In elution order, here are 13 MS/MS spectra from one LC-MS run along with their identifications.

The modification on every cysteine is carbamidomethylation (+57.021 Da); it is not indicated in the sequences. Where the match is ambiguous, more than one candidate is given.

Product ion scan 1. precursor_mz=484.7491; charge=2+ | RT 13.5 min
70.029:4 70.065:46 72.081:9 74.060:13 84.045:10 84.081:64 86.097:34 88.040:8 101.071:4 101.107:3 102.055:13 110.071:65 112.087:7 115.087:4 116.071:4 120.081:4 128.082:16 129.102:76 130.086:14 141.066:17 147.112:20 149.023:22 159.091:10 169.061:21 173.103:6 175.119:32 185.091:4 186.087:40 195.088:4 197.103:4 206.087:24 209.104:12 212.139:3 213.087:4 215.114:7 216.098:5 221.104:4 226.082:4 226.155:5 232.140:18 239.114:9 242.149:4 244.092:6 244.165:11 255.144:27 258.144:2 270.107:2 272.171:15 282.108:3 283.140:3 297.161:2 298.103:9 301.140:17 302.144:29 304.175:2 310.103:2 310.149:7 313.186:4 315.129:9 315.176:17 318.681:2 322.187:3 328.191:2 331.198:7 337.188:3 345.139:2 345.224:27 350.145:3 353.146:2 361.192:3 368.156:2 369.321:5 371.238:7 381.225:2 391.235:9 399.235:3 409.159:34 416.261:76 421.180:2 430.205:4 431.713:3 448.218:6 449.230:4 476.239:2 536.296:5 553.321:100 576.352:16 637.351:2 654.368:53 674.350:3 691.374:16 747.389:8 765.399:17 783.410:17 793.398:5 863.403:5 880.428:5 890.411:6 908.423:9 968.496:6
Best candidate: ANETHALGR (prob. 99%)
Peak assignments:
* 175.119 = y1
* 232.140 = y2
* 345.224 = y3
* 416.261 = y4
* 553.321 = y5
* 654.368 = y6
* 783.410 = y7
* 449.230 = y8(2+)
* 186.087 = b2
* 315.129 = b3
* 215.114 = y2-NH3
* 399.235 = y4-NH3
* 536.296 = y5-NH3
* 318.681 = y6-H2O(2+)
* 765.399 = y7-H2O
* 880.428 = y8-NH3
* 169.061 = b2-NH3
* 298.103 = b3-NH3
* 476.239 = precursor-NH3(2+)
* 968.496 = precursor
* 209.104 = HA internal
* 216.098 = NE-CO internal
* 221.104 = TH-H2O internal
* 226.082 = NE-H2O internal
* 239.114 = TH internal
* 242.149 = ALG internal
* 244.092 = NE internal
* 310.149 = THA internal
* 322.187 = HAL internal
* 345.139 = NET internal
* 350.145 = ETH-H2O internal
* 368.156 = ETH internal
* 74.060 = immonium T
* 84.045 = immonium E-H2O
* 86.097 = immonium L/I
* 102.055 = immonium E
* 110.071 = immonium H
* 112.087 = immonium R-NH3

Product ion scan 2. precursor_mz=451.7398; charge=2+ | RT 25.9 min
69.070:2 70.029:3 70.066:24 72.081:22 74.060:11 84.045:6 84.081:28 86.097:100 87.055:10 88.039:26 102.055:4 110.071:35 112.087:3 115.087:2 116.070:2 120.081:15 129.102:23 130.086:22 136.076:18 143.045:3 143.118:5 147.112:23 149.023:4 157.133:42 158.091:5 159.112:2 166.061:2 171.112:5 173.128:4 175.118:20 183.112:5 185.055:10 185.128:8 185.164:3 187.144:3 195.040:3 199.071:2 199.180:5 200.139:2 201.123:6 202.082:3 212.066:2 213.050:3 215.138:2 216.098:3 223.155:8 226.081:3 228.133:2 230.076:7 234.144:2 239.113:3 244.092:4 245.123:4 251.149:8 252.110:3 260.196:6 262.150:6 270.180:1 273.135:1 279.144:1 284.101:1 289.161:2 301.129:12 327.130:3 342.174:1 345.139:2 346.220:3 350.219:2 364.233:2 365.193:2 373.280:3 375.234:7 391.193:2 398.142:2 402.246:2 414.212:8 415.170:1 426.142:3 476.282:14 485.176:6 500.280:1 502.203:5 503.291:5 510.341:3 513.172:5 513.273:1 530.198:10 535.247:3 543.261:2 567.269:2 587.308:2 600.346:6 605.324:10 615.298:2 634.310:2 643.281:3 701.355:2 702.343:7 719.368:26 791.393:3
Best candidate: DNYHIIK (prob. 99%)
Peak assignments:
* 147.112 = y1
* 260.196 = y2
* 373.280 = y3
* 510.341 = y4
* 230.076 = b2
* 530.198 = b4
* 643.281 = b5
* 129.102 = y1-H2O
* 130.086 = y1-NH3
* 212.066 = b2-H2O
* 213.050 = b2-NH3
* 513.172 = b4-NH3
* 88.039 = a1
* 202.082 = a2
* 502.203 = a4
* 364.233 = HII internal
* 414.212 = YHI internal
* 415.170 = NYH internal
* 84.081 = immonium K-NH3
* 86.097 = immonium L/I
* 87.055 = immonium N
* 110.071 = immonium H
* 136.076 = immonium Y

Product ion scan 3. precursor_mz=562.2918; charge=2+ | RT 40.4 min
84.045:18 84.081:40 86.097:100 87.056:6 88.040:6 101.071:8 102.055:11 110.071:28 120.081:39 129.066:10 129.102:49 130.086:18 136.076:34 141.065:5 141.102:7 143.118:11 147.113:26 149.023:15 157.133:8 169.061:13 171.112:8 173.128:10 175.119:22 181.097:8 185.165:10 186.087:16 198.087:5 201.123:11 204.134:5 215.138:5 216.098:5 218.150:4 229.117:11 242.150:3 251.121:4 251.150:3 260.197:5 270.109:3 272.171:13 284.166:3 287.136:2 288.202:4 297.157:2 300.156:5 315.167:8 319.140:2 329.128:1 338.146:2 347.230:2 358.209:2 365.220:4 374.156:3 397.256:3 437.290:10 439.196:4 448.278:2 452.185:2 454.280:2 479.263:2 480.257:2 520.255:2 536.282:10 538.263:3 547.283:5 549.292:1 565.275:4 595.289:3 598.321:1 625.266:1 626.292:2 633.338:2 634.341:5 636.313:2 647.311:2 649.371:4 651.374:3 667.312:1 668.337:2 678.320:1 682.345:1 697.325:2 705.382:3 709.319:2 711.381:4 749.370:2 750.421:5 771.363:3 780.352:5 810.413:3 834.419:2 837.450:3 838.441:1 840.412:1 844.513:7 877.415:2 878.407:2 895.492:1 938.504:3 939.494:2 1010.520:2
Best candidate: GQTSTLGNFAK (prob. 99%)
Peak assignments:
* 147.113 = y1
* 218.150 = y2
* 365.220 = y3
* 479.263 = y4
* 536.282 = y5
* 649.371 = y6
* 750.421 = y7
* 837.450 = y8
* 938.504 = y9
* 186.087 = b2
* 287.136 = b3
* 129.102 = y1-H2O
* 130.086 = y1-NH3
* 201.123 = y2-NH3
* 169.061 = b2-NH3
* 270.109 = b3-NH3
* 319.140 = GNF internal
* 84.045 = immonium Q-NH3
* 84.081 = immonium K-NH3
* 86.097 = immonium L/I
* 87.056 = immonium N
* 101.071 = immonium Q
* 120.081 = immonium F

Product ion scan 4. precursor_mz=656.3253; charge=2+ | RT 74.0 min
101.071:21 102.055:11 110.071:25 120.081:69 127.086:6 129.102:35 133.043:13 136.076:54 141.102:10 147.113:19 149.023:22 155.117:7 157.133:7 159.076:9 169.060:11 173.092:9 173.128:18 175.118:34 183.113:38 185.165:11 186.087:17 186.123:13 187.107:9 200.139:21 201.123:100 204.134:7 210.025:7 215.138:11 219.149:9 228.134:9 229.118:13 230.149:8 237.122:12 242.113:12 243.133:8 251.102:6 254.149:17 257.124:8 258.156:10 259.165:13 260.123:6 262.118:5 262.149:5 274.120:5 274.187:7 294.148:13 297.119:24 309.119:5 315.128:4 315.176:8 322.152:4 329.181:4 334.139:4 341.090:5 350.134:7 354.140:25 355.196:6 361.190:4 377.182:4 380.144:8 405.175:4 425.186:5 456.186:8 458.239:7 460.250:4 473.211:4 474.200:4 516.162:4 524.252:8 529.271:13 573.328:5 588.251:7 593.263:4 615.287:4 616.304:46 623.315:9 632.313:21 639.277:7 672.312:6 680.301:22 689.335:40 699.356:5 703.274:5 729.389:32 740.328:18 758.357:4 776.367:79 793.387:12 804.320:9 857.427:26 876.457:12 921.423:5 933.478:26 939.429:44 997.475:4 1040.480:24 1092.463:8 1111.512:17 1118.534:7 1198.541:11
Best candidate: LSATYSGPSWSR (prob. 90%)
Peak assignments:
* 175.118 = y1
* 262.149 = y2
* 632.313 = y5
* 689.335 = y6
* 776.367 = y7
* 939.429 = y8
* 1040.480 = y9
* 1111.512 = y10
* 1198.541 = y11
* 201.123 = b2
* 615.287 = y5-NH3
* 672.312 = y6-NH3
* 758.357 = y7-H2O
* 921.423 = y8-H2O
* 183.113 = b2-H2O
* 254.149 = b3-H2O
* 355.196 = b4-H2O
* 173.128 = a2
* 242.113 = SGP internal
* 260.123 = SAT internal
* 405.175 = YSGP internal
* 136.076 = immonium Y
Probably co-isolated: EGQGFISAAEM[+15.9949]R (2+), giving b3 315.128, y2 322.152, y6 680.301, y7 793.387, y9 997.475

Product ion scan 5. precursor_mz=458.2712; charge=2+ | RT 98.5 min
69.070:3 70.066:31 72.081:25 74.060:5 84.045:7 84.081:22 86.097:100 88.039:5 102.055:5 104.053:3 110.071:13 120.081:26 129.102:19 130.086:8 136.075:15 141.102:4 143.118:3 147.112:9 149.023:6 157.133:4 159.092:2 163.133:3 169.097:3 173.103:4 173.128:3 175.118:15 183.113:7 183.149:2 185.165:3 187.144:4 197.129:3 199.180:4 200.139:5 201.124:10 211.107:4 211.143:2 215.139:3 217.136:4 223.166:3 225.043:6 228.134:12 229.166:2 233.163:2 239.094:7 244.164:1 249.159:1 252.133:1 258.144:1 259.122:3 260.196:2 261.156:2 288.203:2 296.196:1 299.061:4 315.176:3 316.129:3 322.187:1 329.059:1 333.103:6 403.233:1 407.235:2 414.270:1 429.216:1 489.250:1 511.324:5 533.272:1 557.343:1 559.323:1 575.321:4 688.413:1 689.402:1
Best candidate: LNLPAM[+15.9949]LK (prob. 99%)
Peak assignments:
* 147.112 = y1
* 260.196 = y2
* 407.235 = y3
* 575.321 = y5
* 688.413 = y6
* 228.134 = b2
* 129.102 = y1-H2O
* 130.086 = y1-NH3
* 414.270 = y4-CH4SO
* 511.324 = y5-CH4SO
* 211.107 = b2-NH3
* 200.139 = a2
* 429.216 = LPAM[+15.9949] internal
* 70.066 = immonium P
* 84.081 = immonium K-NH3
* 86.097 = immonium L/I
* 104.053 = immonium M

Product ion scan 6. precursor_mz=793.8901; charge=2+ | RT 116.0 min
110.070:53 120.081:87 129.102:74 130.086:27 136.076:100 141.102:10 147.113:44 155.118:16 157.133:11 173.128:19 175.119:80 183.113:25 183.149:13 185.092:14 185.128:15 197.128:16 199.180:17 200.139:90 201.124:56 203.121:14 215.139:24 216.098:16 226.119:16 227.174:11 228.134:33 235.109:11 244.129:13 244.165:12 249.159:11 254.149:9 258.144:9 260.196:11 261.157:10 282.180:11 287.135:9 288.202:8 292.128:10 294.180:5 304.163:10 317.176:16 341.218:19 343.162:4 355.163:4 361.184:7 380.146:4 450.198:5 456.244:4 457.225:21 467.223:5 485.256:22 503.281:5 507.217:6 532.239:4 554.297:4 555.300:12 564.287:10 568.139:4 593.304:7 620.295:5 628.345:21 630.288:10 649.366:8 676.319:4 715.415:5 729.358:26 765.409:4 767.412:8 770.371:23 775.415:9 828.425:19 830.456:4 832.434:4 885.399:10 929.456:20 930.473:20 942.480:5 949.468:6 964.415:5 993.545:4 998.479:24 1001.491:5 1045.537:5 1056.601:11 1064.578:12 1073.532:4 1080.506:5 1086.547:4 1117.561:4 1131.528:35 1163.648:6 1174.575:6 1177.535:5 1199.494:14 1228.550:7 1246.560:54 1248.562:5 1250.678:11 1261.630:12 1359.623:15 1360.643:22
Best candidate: NLLDSDTVVYYER (prob. 99%)
Peak assignments:
* 175.119 = y1
* 304.163 = y2
* 467.223 = y3
* 630.288 = y4
* 729.358 = y5
* 828.425 = y6
* 1131.528 = y9
* 1246.560 = y10
* 228.134 = b2
* 341.218 = b3
* 456.244 = b4
* 287.135 = y2-NH3
* 450.198 = y3-NH3
* 1228.550 = y10-H2O
* 200.139 = a2
* 136.076 = immonium Y

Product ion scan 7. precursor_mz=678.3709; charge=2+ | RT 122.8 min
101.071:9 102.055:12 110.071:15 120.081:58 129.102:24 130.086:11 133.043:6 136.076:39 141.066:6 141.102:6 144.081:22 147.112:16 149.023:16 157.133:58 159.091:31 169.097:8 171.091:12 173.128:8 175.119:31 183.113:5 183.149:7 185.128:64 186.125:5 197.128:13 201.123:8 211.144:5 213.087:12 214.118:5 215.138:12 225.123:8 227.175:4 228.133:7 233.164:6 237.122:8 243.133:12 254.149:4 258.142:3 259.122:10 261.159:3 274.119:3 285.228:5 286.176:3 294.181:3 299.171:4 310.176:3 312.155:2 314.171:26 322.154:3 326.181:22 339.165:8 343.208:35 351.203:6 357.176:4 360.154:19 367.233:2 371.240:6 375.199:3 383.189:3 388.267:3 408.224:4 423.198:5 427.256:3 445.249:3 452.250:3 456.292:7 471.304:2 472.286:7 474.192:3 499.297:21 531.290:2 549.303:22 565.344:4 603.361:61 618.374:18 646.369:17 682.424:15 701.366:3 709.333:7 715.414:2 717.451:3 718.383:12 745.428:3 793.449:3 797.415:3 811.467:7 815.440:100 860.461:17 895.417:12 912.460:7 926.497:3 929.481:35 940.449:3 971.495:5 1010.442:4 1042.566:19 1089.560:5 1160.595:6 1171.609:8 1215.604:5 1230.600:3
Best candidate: ALELNPDFIPAR (prob. 99%)
Peak assignments:
* 175.119 = y1
* 343.208 = y3
* 456.292 = y4
* 603.361 = y5
* 718.383 = y6
* 815.440 = y7
* 408.224 = y7(2+)
* 929.481 = y8
* 1042.566 = y9
* 1171.609 = y10
* 185.128 = b2
* 314.171 = b3
* 427.256 = b4
* 326.181 = y3-NH3
* 701.366 = y6-NH3
* 912.460 = y8-NH3
* 157.133 = a2
* 286.176 = a3
* 141.102 = PA-CO internal
* 169.097 = PA internal
* 183.149 = IP-CO internal
* 211.144 = IP internal
* 213.087 = PD internal
* 215.138 = LE-CO internal
* 225.123 = LE-H2O internal
* 228.133 = LN internal
* 233.164 = FI-CO internal
* 243.133 = LE internal
* 261.159 = FI internal
* 339.165 = ELN-H2O internal
* 357.176 = ELN internal
* 360.154 = PDF internal
* 102.055 = immonium E
* 120.081 = immonium F

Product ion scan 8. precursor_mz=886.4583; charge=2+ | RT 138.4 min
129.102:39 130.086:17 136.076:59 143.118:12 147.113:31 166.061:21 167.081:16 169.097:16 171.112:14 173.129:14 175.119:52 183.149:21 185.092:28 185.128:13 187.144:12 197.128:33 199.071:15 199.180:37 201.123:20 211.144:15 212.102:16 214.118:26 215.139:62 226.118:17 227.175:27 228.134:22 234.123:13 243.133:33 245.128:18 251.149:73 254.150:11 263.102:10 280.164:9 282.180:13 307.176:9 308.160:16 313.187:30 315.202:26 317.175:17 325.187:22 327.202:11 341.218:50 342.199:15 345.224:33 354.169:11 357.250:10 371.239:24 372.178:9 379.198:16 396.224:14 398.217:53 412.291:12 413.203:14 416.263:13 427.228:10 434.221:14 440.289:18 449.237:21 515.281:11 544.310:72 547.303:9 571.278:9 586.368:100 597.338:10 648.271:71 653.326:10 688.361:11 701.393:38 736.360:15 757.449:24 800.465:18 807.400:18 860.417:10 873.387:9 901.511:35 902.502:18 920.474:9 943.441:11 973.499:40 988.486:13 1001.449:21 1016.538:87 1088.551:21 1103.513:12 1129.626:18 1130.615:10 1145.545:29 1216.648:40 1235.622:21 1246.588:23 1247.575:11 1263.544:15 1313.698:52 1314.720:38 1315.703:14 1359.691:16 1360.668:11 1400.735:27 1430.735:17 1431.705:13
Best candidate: ELESPSIDTVDGILQR (prob. 99%)
Peak assignments:
* 175.119 = y1
* 416.263 = y3
* 586.368 = y5
* 701.393 = y6
* 800.465 = y7
* 901.511 = y8
* 1016.538 = y9
* 1129.626 = y10
* 1216.648 = y11
* 1313.698 = y12
* 1400.735 = y13
* 243.133 = b2
* 372.178 = b3
* 354.169 = b3-H2O
* 215.139 = a2
* 413.203 = PSID internal

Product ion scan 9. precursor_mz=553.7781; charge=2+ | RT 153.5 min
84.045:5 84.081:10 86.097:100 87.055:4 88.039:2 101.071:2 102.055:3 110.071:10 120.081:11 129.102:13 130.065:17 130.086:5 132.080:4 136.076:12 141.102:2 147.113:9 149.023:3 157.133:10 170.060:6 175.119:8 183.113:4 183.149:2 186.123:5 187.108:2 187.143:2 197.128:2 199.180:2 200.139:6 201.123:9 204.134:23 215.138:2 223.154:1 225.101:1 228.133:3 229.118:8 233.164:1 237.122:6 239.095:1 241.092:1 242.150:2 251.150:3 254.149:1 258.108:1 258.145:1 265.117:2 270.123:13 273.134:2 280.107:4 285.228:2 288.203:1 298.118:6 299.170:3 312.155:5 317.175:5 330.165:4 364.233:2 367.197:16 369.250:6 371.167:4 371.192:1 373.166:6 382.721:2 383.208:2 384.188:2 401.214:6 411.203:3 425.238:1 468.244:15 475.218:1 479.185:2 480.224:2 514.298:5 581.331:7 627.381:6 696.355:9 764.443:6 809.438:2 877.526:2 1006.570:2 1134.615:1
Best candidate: [-17.0265]-QWLDITYGK (prob. 99%)
Peak assignments:
* 147.113 = y1
* 204.134 = y2
* 367.197 = y3
* 468.244 = y4
* 581.331 = y5
* 696.355 = y6
* 809.438 = y7
* 298.118 = b2
* 411.203 = b3
* 129.102 = y1-H2O
* 130.086 = y1-NH3
* 186.123 = y2-H2O
* 187.108 = y2-NH3
* 280.107 = b2-H2O
* 84.045 = a1
* 270.123 = a2
* 383.208 = a3
* 187.143 = IT-CO internal
* 197.128 = IT-H2O internal
* 201.123 = LD-CO internal
* 215.138 = IT internal
* 229.118 = LD internal
* 237.122 = TY-CO internal
* 265.117 = TY internal
* 312.155 = DIT-H2O internal
* 330.165 = DIT internal
* 84.081 = immonium K-NH3
* 86.097 = immonium L/I
* 88.039 = immonium D
* 101.071 = immonium Q
* 136.076 = immonium Y

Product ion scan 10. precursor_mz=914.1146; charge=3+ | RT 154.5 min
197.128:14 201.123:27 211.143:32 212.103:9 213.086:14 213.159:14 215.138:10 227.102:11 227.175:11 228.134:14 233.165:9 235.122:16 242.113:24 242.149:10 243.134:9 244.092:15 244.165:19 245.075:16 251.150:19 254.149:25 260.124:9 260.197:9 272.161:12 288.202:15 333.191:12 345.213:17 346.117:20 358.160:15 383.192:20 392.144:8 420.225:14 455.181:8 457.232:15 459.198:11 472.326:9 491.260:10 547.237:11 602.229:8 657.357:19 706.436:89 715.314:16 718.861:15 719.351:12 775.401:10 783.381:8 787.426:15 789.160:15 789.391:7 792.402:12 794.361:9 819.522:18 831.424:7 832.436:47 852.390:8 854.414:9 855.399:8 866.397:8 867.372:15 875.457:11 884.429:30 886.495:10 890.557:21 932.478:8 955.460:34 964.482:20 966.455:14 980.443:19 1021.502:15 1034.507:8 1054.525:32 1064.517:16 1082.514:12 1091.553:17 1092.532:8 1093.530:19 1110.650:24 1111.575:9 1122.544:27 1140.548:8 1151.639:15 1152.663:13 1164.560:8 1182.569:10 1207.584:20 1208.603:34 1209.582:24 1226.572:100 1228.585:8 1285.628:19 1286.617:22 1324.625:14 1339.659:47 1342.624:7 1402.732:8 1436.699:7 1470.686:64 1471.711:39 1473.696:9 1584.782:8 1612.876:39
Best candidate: ISAANELCNALIGQGHSEAAEIASWK (prob. 99%)
Peak assignments:
* 333.191 = y2
* 420.225 = y3
* 491.260 = y4
* 875.457 = y8
* 1091.553 = y10
* 1228.585 = y11
* 1285.628 = y12
* 1470.686 = y14
* 792.402 = y15(2+)
* 1021.502 = y19(2+)
* 201.123 = b2
* 272.161 = b3
* 457.232 = b5
* 783.381 = y15-H2O(2+)
* 932.478 = y18-H2O(2+)
* 1226.572 = y23-NH3(2+)
* 254.149 = b3-H2O
* 1140.548 = b11-NH3
* 244.165 = a3
* 346.117 = CNA internal

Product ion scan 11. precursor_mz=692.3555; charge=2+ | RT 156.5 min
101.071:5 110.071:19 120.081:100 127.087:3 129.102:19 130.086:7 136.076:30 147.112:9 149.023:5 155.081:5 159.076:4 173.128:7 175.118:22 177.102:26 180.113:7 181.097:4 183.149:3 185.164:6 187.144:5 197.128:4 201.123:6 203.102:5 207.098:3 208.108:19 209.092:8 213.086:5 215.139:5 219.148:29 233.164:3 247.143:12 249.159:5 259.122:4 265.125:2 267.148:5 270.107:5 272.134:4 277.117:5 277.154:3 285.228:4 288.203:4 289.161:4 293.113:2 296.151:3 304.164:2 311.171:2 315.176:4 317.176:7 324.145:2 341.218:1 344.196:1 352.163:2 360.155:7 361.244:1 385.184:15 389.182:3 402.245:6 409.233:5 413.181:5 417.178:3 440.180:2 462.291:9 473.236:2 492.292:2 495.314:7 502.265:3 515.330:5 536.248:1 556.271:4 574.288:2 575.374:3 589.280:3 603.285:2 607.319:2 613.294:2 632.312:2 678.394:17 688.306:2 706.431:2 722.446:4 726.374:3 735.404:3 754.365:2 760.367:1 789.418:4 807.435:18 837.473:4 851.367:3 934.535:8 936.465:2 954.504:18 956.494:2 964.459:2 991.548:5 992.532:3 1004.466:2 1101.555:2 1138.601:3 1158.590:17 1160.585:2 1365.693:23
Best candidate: QPGFFEYLLNR (prob. 99%)
Peak assignments:
* 175.118 = y1
* 289.161 = y2
* 402.245 = y3
* 515.330 = y4
* 678.394 = y5
* 807.435 = y6
* 954.504 = y7
* 1158.590 = y9
* 272.134 = y2-NH3
* 789.418 = y6-H2O
* 208.108 = b2-H2O
* 209.092 = b2-NH3
* 413.181 = b4-NH3
* 688.306 = b6-H2O
* 851.367 = b7-H2O
* 964.459 = b8-H2O
* 101.071 = a1
* 127.087 = PG-CO internal
* 155.081 = PG internal
* 249.159 = YL-CO internal
* 277.117 = FE internal
* 277.154 = YL internal
* 293.113 = EY internal
* 341.218 = LLN internal
* 352.163 = GFF internal
* 440.180 = FEY internal
* 120.081 = immonium F
* 136.076 = immonium Y
Probably co-isolated: VFFGPDFITITK (2+), giving y1 147.112, b2 247.143, y3 361.244, y4 462.291, y5 575.374, y6 722.446, y7 837.473, y9 991.548

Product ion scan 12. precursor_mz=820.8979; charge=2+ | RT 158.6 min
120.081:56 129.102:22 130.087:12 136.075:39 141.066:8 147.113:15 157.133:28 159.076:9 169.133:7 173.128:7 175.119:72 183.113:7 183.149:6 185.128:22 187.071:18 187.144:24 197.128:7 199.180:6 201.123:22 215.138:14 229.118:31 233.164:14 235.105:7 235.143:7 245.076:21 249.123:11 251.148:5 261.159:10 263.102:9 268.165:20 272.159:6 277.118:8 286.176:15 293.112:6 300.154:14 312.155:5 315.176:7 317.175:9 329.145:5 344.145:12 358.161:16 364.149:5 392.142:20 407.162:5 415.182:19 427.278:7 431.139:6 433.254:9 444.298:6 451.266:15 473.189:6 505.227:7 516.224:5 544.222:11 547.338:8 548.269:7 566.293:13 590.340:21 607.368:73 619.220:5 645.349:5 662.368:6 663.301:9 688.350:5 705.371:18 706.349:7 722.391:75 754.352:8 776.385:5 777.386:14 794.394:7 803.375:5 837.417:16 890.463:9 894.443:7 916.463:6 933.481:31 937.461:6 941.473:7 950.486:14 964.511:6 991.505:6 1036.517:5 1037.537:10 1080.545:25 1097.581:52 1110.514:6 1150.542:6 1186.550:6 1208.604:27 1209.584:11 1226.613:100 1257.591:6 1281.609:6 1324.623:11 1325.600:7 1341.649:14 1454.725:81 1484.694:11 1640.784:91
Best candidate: ADLDEFIDDYLRR (prob. 99%)
Peak assignments:
* 175.119 = y1
* 444.298 = y3
* 607.368 = y4
* 722.391 = y5
* 837.417 = y6
* 1097.581 = y8
* 1226.613 = y9
* 1341.649 = y10
* 1454.725 = y11
* 187.071 = b2
* 300.154 = b3
* 415.182 = b4
* 544.222 = b5
* 427.278 = y3-NH3
* 590.340 = y4-NH3
* 705.371 = y5-NH3
* 933.481 = y7-NH3
* 1080.545 = y8-NH3
* 1208.604 = y9-H2O
* 1209.584 = y9-NH3
* 1324.623 = y10-NH3
* 776.385 = y12-H2O(2+)
* 159.076 = a2
* 272.159 = a3
* 1640.784 = precursor
* 201.123 = DL-CO internal
* 229.118 = DL internal
* 233.164 = FI-CO internal
* 245.076 = DE internal
* 249.123 = EF-CO internal
* 261.159 = FI internal
* 277.118 = EF internal
* 344.145 = DLD internal
* 358.161 = LDE internal
* 392.142 = DEF internal
* 433.254 = YLR internal
* 473.189 = DLDE internal
* 505.227 = LDEF internal
* 120.081 = immonium F
* 136.075 = immonium Y

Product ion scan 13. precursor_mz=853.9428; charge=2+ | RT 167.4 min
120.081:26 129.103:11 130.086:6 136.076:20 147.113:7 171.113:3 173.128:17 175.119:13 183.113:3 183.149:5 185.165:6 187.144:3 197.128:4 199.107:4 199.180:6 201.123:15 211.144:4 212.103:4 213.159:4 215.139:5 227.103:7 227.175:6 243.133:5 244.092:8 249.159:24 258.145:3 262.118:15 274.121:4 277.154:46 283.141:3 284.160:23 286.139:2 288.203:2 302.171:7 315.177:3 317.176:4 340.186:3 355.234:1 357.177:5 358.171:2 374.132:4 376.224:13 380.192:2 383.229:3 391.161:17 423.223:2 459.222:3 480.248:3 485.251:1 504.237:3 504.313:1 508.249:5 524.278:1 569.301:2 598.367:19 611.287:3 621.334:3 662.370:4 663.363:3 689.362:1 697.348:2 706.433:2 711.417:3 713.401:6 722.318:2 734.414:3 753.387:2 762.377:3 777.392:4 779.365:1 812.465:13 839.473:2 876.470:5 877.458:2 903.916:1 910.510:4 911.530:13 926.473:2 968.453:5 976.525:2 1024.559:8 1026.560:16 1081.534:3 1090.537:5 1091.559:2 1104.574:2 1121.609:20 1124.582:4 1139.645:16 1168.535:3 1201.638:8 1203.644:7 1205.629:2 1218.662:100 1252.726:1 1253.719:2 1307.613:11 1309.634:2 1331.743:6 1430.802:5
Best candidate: FNEILDVVDGIM[+15.9949]VAR (prob. 90%)
Peak assignments:
* 175.119 = y1
* 662.370 = y6
* 777.392 = y7
* 876.470 = y8
* 1090.537 = y10
* 1203.644 = y11
* 262.118 = b2
* 391.161 = b3
* 504.237 = b4
* 598.367 = y6-CH4SO
* 380.192 = y7-H2O(2+)
* 812.465 = y8-CH4SO
* 911.530 = y9-CH4SO
* 1026.560 = y10-CH4SO
* 1139.645 = y11-CH4SO
* 1252.726 = y12-CH4SO
* 374.132 = b3-NH3
* 120.081 = immonium F
* 1253.719 = y12-CH4SO 13C
Probably co-isolated: IYVLPPNAQILFYR (2+), giving b2 277.154, b3 376.224, y3 485.251, y5 711.417, y6 839.473, y7 910.510, y8 1024.559, y9 1121.609, y10 1218.662, y11 1331.743

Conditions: Taxon: Schistosoma mansoni. Digestion enzyme: trypsin.